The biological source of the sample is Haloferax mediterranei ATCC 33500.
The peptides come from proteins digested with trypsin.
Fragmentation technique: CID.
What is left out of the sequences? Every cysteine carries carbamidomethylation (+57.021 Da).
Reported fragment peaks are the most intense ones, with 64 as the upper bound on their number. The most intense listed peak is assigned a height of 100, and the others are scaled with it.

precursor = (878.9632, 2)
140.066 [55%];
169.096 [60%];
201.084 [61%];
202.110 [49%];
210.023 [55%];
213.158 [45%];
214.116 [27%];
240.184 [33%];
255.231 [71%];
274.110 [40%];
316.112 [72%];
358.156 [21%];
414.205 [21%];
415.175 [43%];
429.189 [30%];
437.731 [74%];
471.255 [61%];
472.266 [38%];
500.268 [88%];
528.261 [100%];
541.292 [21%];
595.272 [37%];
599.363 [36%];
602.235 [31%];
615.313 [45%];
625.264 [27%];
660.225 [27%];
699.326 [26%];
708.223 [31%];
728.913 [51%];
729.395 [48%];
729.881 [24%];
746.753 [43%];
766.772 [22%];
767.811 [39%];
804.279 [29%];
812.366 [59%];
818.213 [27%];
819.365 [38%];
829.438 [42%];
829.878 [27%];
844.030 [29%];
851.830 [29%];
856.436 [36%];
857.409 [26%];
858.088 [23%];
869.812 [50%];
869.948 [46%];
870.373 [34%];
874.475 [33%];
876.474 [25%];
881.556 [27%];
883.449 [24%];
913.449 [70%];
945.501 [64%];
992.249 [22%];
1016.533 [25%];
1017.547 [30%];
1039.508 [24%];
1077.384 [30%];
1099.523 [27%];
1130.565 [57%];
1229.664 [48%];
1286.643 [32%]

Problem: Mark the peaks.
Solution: 599.363: y5; 874.475: y8 +SST; 945.501: y9 +A; 1016.533: y10 +A; 1229.664: y12 +VN; 729.395: y14++ +DI; 829.438: y16++ +AE; 415.175: b4; 528.261: b5 +I; 883.449: b9; 1286.643: b13; 500.268: y10-NH3++; 1039.508: b11-H2O; 869.948: p-H2O++; 316.112: AED internal

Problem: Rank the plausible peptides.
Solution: VAEDIVNAASSTKPQAR - 99%

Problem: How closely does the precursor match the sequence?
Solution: Error in ppm: +0.2 (calculated m/z 878.9630).

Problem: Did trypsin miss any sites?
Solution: The peptide contains none.